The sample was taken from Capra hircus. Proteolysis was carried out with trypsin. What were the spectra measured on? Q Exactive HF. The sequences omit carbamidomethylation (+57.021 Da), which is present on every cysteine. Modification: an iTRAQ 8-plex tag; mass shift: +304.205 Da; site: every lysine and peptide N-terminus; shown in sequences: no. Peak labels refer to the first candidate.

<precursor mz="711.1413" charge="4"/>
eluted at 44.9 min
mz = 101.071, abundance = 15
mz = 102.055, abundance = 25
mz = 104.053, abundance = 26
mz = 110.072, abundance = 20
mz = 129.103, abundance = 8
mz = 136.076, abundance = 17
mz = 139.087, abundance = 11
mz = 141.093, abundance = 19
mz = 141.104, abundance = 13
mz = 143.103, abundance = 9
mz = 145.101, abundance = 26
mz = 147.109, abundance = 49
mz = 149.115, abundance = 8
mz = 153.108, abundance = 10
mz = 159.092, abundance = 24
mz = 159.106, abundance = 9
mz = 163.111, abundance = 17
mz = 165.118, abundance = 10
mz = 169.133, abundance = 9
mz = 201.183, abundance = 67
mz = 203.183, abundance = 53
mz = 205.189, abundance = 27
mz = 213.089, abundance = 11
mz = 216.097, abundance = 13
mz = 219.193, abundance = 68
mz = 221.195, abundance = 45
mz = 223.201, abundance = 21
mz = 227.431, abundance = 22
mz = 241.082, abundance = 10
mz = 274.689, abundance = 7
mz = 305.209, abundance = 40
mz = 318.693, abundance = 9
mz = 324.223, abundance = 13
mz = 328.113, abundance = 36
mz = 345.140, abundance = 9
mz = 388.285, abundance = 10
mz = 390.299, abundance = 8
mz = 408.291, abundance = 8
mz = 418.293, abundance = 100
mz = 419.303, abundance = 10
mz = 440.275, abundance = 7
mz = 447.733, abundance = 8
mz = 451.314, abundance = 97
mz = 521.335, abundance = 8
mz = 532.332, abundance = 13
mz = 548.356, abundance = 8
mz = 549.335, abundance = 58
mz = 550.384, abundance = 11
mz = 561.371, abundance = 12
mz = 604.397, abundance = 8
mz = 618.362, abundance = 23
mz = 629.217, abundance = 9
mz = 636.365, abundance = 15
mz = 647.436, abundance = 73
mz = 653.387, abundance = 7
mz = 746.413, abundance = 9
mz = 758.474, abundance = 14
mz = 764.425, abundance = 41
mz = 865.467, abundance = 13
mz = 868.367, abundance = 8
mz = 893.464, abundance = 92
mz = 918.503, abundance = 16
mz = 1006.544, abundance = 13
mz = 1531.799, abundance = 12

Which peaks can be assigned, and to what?
101.071 is Imm-Q; 102.055 is Imm-E; 104.053 is Imm-M; 159.092 is Imm-W; 216.097 is int. SQ; 305.209 is tag ion; 324.223 is y3 2+; 328.113 is int. PDD; 345.140 is int. SQE; 390.299 is a1; 418.293 is b1; 451.314 is y1; 521.335 is a2; 549.335 is b2; 550.384 is y2; 604.397 is y5 2+; 618.362 is b3-H2O; 629.217 is int. PDDWD; 636.365 is b3; 647.436 is y3; 746.413 is b4-H2O; 758.474 is y4-NH3; 764.425 is b4; 865.467 is a5; 893.464 is b5; 918.503 is y10 2+; 1006.544 is b6

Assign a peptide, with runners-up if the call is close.
LMSQELPDDWDKQPVK (0.99)

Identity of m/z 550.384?
The peak at m/z 550.384 is y2: the last 2 residues (VK), charge 1+.

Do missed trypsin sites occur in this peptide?
Missed cleavage count: 1; located after K12.

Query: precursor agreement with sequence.
Theory gives m/z 711.1450; the error is then -5.3 ppm.